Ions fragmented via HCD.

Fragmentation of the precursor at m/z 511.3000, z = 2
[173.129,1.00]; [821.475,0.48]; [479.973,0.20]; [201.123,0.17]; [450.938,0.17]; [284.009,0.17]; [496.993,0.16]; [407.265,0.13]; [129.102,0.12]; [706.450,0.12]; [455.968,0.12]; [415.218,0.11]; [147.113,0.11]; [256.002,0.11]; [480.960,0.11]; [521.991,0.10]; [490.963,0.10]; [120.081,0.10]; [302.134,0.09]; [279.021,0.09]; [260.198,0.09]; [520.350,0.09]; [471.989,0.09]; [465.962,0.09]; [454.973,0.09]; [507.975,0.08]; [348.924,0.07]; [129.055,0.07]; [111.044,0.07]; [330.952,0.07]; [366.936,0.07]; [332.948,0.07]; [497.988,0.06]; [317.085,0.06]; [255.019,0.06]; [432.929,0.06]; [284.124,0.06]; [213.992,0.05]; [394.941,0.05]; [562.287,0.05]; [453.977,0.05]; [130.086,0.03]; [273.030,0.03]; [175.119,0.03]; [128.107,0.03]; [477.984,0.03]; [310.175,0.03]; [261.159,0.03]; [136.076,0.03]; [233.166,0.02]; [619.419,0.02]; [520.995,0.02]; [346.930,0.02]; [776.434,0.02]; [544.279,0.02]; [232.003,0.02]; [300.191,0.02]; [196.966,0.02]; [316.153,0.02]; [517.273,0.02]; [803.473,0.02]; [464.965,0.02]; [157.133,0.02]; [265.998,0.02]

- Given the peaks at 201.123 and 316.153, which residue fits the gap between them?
  The interval measures 115.030 and matches aspartate (D), residue mass 115.027.

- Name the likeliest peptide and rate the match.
  SLDSVLFLK, 0.99

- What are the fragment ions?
  173.129 = a2, 821.475 = y7, 201.123 = b2, 407.265 = y3, 129.102 = y1-H2O, 706.450 = y6, 415.218 = int. LDSV, 147.113 = y1, 120.081 = imm F, 302.134 = int. DSV, 260.198 = y2, 520.350 = y4, 284.124 = int. DSV-H2O, 130.086 = y1-NH3, 261.159 = int. LF, 233.166 = int. LF-CO, 619.419 = y5, 300.191 = int. SVL, 316.153 = b3, 803.473 = y7-H2O

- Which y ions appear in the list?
  y1, y2, y3, y4, y5, y6 and y7.

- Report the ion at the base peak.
  m/z 173.129 is due to a2, that is, the first 2 residues (SL), charge 1+, minus CO.

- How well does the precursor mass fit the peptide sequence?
  The theoretical m/z is 511.3001, which gives an error of -0.1 ppm.

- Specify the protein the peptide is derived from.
  Cullin-4A (CUL4A, Q13619), residues 125 to 133 (shared; other genes: 1).